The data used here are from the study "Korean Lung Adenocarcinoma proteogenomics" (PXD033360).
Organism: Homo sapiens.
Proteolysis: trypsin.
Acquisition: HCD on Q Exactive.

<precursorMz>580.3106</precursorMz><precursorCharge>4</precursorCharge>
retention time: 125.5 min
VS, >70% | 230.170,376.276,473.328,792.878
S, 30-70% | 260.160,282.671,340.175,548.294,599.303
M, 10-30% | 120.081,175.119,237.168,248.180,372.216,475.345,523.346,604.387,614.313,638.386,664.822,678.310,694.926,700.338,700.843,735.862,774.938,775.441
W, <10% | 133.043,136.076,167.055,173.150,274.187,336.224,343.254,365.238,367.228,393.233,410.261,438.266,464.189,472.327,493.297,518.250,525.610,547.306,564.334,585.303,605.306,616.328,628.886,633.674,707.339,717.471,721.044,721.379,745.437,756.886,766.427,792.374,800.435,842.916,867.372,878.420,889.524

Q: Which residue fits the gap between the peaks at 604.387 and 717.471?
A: The residue mass of leucine or isoleucine (L/I) is 113.084, which matches the gap of 113.084.

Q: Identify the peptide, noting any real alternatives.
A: [TMT6plex]-HAPGAHGGPGEMAAMIEVK[TMT6plex]
How sure: confident, 99%

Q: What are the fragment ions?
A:
376.276: y1
230.170: cleaved tag
599.303: b11++
664.822: b12++
604.387: y3
475.345: y2
700.843: b13++ 13C
700.338: b13++
735.862: b14++
438.266: b2
792.374: b15-H2O++
800.435: b6
367.228: b1
717.471: y4

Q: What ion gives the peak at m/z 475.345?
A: The peak at m/z 475.345 is y2: the last 2 residues (VK), charge 1+.

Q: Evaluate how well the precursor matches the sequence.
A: The calculated m/z is 580.3092, so the error is +2.4 ppm.